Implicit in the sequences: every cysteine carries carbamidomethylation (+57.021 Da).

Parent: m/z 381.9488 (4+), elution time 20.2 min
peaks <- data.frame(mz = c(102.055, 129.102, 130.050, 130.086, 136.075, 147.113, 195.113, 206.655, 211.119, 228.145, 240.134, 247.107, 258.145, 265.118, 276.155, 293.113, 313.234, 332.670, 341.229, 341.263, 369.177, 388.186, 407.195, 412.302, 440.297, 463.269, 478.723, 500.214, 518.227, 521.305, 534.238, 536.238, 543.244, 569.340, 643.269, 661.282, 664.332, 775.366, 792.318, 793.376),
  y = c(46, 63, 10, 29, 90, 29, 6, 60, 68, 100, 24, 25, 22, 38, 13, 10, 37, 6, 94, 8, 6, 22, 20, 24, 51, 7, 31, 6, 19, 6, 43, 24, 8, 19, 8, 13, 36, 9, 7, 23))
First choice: ARIVEYEKEMEK - 99%
Modified residues: none
Molecular formula: C66H109N17O22S
Error: +0.5 ppm
Intensity explained: 84%
Bond coverage: 10 of 11
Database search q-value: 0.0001
Source protein: ATP synthase peripheral stalk subunit d, mitochondrial (ATP5PD, O75947)
Taxon: Homo sapiens
Order taken from the database: A1-R2
Peak labels:
imm. E: 102.055
y1-H2O: 129.102
y1-NH3: 130.086
imm. Y: 136.075
y1: 147.113
b2-NH3: 211.119
b2: 228.145
y2-H2O: 258.145
int. EY-CO: 265.118
y2: 276.155
int. EY: 293.113
a3: 313.234
y5++: 332.670
b3: 341.229
y6-H2O++: 388.186
y3: 407.195
a4: 412.302
b4: 440.297
y7++: 478.723
y4-H2O: 518.227
y8-H2O++: 534.238
y4: 536.238
y8++: 543.244
b5: 569.340
y5: 664.332
y6-H2O: 775.366
y6: 793.376

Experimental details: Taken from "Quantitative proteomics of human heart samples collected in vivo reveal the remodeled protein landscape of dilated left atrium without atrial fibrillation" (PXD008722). The biological source of the sample is Homo sapiens. Experimental condition: material: right atrium biopsy; clinical group: mitral valve regurgitation; fraction: 5. Digestion protease: trypsin. Instrument: Q Exactive; fragmentation: HCD.